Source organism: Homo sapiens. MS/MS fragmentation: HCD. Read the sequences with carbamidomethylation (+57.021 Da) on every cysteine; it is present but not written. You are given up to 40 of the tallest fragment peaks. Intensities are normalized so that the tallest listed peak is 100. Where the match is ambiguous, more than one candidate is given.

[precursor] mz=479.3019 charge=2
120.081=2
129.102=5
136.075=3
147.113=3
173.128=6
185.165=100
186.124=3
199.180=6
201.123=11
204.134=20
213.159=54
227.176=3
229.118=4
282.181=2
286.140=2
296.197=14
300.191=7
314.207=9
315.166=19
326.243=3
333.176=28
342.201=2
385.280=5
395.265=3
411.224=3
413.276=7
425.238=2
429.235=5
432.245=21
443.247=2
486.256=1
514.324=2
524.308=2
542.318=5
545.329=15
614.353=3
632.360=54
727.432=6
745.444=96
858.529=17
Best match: VLLSLVEGK 0.99
Formula: C44H80N10O13 | Calculated mass: 956.5906 Da | Backbone bonds with an ion: 8 of 8 | Observed mass: 956.589 Da
Peak assignments: a2 (185.17); y7 (745.44); y6 (632.36); b2 (213.16); y3 (333.18); y4 (432.25); y2 (204.13); y3-H2O (315.17); y8 (858.53); y5 (545.33); int(LLS-H2O) (296.20); int(LS) (201.12); int(LLS) (314.21); int(SLV) (300.19); b4 (413.28); y7-H2O (727.43); int(LL-CO) (199.18); int(LS-CO) (173.13); a4 (385.28); int(SLVE) (429.24); y1-H2O (129.10); int(VE) (229.12); y2-H2O (186.12); y1 (147.11); y6-H2O (614.35); b3 (326.24); int(LL) (227.18); b4-H2O (395.27); int(SLV-H2O) (282.18); int(LVE) (342.20); int(VEG) (286.14)